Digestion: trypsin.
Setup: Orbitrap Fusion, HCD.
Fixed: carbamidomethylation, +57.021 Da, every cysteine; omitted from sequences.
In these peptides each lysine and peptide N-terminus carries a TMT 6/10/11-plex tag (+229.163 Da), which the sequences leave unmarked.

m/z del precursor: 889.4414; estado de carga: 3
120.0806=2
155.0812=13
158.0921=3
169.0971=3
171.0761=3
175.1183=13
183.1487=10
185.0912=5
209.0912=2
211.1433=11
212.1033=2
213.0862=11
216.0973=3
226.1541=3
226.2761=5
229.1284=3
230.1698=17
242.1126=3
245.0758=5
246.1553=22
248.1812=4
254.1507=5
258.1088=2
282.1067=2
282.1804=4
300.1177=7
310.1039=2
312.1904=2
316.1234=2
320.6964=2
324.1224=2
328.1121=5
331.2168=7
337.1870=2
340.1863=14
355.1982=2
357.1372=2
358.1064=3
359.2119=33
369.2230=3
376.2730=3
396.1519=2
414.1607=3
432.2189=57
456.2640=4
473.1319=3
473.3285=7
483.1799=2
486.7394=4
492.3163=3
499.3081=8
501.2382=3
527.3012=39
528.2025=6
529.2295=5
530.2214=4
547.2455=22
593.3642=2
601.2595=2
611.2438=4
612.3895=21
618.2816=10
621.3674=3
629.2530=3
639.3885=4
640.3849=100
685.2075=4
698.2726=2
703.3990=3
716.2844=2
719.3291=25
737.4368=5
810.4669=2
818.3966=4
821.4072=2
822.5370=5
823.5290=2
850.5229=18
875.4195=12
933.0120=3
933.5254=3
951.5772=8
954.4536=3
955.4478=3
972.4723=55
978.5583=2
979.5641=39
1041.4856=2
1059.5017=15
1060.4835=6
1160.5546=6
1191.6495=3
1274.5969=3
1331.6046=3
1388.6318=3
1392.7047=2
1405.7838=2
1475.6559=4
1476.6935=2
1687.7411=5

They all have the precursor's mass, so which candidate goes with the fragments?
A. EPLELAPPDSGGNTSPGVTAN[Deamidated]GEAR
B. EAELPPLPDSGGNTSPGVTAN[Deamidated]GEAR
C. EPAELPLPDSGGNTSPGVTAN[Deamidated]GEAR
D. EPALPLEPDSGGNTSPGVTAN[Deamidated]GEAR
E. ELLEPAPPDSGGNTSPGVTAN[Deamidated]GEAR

(D)

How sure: 99%
Matched peaks:
155.0812 internal PG
158.0921 y1-NH3
169.0971 internal PA
175.1183 y1
183.1487 internal LP-CO
185.0912 internal SP
211.1433 internal LP
213.0862 internal PD
216.0973 internal NT
229.1284 y2-NH3
230.1698 whole tag
242.1126 internal SPG
246.1553 y2
254.1507 internal PGV
258.1088 internal GEA
282.1067 internal PDS-H2O
282.1804 internal PAL
300.1177 internal PDS
316.1234 internal SGGN
331.2168 a1
340.1863 internal PLE
355.1982 internal PGVT
357.1372 internal PDSG
359.2119 b1
414.1607 internal PDSGG
432.2189 y4
456.2640 b2
486.7394 y10^2+
492.3163 internal PALPL
499.3081 a3
527.3012 b3
528.2025 internal PDSGGN
529.2295 y5-H2O
530.2214 y5-NH3
547.2455 y5
601.2595 y6-NH3
612.3895 a4
618.2816 y6
640.3849 b4
719.3291 y7
737.4368 b5
818.3966 y8
850.5229 b6
875.4195 y9
954.4536 y10-H2O
955.4478 y10-NH3
972.4723 y10
979.5641 b7
1041.4856 y11-H2O
1059.5017 y11
1160.5546 y12
1191.6495 b9
1274.5969 y13
1331.6046 y14
1388.6318 y15
1392.7047 b12
1475.6559 y16
1687.7411 y18